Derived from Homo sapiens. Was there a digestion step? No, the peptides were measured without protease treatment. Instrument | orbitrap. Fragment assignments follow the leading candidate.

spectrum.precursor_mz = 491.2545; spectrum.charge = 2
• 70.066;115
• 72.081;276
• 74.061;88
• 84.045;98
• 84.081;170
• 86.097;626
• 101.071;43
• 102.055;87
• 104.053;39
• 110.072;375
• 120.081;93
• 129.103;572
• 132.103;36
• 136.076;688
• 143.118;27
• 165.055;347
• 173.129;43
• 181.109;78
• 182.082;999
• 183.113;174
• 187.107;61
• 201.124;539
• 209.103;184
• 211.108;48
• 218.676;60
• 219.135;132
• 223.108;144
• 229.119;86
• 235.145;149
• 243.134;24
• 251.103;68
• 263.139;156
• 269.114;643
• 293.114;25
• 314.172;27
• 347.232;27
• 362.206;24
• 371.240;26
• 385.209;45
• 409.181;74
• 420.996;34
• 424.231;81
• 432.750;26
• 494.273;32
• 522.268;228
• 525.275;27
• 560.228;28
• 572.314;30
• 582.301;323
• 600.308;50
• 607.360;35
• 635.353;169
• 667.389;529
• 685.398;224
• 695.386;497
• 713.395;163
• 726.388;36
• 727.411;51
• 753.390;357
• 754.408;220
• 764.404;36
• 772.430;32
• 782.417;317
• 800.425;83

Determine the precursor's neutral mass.
By the relation M = (m/z − 1.00728) × 2, M is 980.494 Da.

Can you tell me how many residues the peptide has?
Residue count: 9.

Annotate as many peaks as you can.
182.082: y1+
269.114: y2+
753.390: y7+
229.119: b2+
600.308: b6+
713.395: b7+
800.425: b8+
251.103: y2-H2O+
211.108: b2-H2O+
424.231: b4-H2O+
525.275: b5-H2O+
582.301: b6-H2O+
695.386: b7-H2O+
782.417: b8-H2O+
102.055: a1+
201.124: a2+
572.314: a6+
685.398: a7+
772.430: a8+
72.081: immonium V
74.061: immonium T
84.045: immonium E-H2O
86.097: immonium L/I
136.076: immonium Y

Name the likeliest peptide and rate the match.
EVGRTGISY - near certain, 98%
Further peaks fit a co-eluting peptide: HAAELIKTV/2 at m/z 491.29, with b2+ 209.103, y2+ 219.135, y3+ 347.232, b4+ 409.181, b5+ 522.268, b6+ 635.353